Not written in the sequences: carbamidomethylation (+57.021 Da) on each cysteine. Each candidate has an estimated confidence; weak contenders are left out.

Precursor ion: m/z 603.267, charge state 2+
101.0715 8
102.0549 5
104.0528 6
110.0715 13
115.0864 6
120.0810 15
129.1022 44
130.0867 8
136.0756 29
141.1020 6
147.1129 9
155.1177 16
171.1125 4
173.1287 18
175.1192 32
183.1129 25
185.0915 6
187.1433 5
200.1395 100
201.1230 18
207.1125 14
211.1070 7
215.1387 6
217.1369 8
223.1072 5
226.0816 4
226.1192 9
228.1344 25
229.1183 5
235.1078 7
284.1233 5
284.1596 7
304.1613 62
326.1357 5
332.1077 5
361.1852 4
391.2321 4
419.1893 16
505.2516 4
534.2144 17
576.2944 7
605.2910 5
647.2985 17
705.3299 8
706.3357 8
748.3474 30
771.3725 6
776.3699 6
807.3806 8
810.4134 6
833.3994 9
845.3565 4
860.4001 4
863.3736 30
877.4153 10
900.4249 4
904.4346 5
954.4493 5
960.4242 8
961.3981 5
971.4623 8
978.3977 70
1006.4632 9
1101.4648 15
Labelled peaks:
* 175.1192 = y(1) +R
* 304.1613 = y(2) +E
* 419.1893 = y(3) +D
* 534.2144 = y(4) +D
* 647.2985 = y(5) +I
* 748.3474 = y(6) +T
* 863.3736 = y(7) +D
* 978.3977 = y(8) +D
* 228.1344 = b(2) +NL
* 845.3565 = y(7)-H2O
* 211.1070 = b(2)-NH3
* 326.1357 = b(3)-NH3
* 200.1395 = a(2)
* 187.1433 = int. TI-CO
* 201.1230 = int. LD-CO
* 215.1387 = int. TI
* 229.1183 = int. LD
* 332.1077 = int. DDT
* 102.0549 = immonium E
Hits:
* NLDDTIDDER: 99%
Modified residues: none; Calculated mass: 1204.5208 Da; Bonds covered: 8 of 9; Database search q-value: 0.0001; Protein match: RRM domain-containing protein (DPMN_183033, A0A9D4DQB0); Position in protein: 13-22; Measured neutral mass: 1204.519 Da; Order not fixed by the main ion series: N1-L2

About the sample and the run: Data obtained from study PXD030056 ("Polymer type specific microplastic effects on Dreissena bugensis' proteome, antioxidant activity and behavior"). The sample comes from Dreissena rostriformis bugensis. Digestive gland lysed in urea/thiourea/CHAPS buffer, sonicated, reduced, alkylated and trypsin-digested in solution; nano-LC on PepMap C18 (50 cm) with 170 min gradient; Q Exactive HF-X data-dependent acquisition, top 15. The sample: material: digestive gland. Proteolytic enzyme: trypsin. Acquisition was done on Q Exactive HF-X.